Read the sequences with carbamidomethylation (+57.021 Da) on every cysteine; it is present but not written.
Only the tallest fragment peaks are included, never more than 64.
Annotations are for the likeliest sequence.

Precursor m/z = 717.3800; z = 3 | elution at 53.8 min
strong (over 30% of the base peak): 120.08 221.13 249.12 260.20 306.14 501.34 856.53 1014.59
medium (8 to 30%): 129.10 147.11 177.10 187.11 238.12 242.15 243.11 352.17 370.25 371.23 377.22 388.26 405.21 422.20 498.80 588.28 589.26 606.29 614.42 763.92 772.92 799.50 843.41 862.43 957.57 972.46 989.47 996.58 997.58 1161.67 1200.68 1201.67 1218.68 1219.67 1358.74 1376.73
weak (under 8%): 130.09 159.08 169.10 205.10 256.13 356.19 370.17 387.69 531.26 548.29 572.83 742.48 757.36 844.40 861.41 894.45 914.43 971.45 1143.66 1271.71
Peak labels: 147.11 is y1 +K; 260.20 is y2 +L; 388.26 is y3 +Q; 501.34 is y4 +L; 614.42 is y5 +L; 742.48 is y6 +Q; 799.50 is y7 +G; 856.53 is y8 +G; 957.57 is y9 +T; 1014.59 is y10 +G; 1161.67 is y11 +F; 1218.68 is y12 +G; 772.92 is y16++; 249.12 is b2 +TF; 306.14 is b3 +G; 405.21 is b4 +V; 606.29 is b6 +SN; 861.41 is b9 +PAS; 989.47 is b11 +AG; 129.10 is y1-H2O; 130.09 is y1-NH3; 370.25 is y3-H2O; 371.23 is y3-NH3; 996.58 is y10-H2O; 997.58 is y10-NH3; 498.80 is y10-H2O++; 1143.66 is y11-H2O; 1200.68 is y12-H2O; 1271.71 is y13-H2O; 1358.74 is y14-H2O; 763.92 is y16-H2O++; 588.28 is b6-H2O; 589.26 is b6-NH3; 757.36 is b8-NH3; 914.43 is b10-H2O; 971.45 is b11-H2O; 221.13 is a2; 377.22 is a4; 159.08 is int. AS; 169.10 is int. PA; 177.10 is int. FG-CO; 187.11 is int. VS; 205.10 is int. FG; 238.12 is int. PAS-H2O; 242.15 is int. QL; 243.11 is int. GGQ; 256.13 is int. PAS; 356.19 is int. GGQL; 370.17 is int. SNPA; 531.26 is int. PASAGF; 120.08 is imm. F; 1201.67 is y12-H2O iso1
Suggested sequence: TFGVSNPASAGFGTGGQLLQLK
ID confidence: secure
Modified residues: none
Chemical formula: C96H152N26O30
Error: +0.7 ppm
Intensity explained: 91%
Source protein: Nucleoporin p58/p45 (NUP58, Q9BVL2)
Location: 567-588
Order not fixed by the main ion series: T1-F2, S5-N6, P7-S9

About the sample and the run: This one is from Homo sapiens. The method of fragmentation was HCD.